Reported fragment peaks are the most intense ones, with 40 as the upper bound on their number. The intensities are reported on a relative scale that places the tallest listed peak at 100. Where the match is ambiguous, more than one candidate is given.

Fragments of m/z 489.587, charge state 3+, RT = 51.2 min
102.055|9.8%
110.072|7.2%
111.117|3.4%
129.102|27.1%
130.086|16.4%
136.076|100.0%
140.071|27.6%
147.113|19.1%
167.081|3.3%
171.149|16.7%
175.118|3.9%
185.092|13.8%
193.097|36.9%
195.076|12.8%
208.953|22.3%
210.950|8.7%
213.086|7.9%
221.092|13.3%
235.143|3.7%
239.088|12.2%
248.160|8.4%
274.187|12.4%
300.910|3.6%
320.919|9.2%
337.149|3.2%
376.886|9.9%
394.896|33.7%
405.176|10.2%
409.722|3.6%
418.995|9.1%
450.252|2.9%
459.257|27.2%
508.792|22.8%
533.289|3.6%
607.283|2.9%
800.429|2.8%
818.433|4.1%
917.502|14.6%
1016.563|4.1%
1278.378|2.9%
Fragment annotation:
* 102.055 = a1
* 129.102 = y1-H2O
* 130.086 = y1-NH3
* 136.076 = imm. Y
* 147.113 = y1
* 167.081 = PS-H2O internal
* 185.092 = PS internal
* 193.097 = GY-CO internal
* 213.086 = b2-H2O
* 221.092 = GY internal
* 248.160 = y2
* 409.722 = y7 2+
* 450.252 = y8-H2O 2+
* 459.257 = y8 2+
* 508.792 = y9 2+
* 533.289 = y5
* 800.429 = y7-H2O
* 818.433 = y7
* 917.502 = y8
* 1016.563 = y9
Putative peptide: ETGYVVERPSTTK [very high, 99%]
Elemental formula: C63H103N17O23; Calculated mass: 1465.7413 Da; Bond coverage: 6 of 12; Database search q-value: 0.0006; Protein: Bcl-2-associated transcription factor 1 (BCLAF1, Q9NYF8); Location: 463-475; Organism: Homo sapiens; Measured neutral mass: 1465.739 Da; Stretches of unproven order: E1-Y4, E7-R8, P9-T11

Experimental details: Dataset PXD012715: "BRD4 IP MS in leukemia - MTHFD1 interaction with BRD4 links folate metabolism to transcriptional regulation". In terms of species, the sample is from Homo sapiens. Digestion: trypsin. How were the spectra acquired? On Q Exactive, using HCD.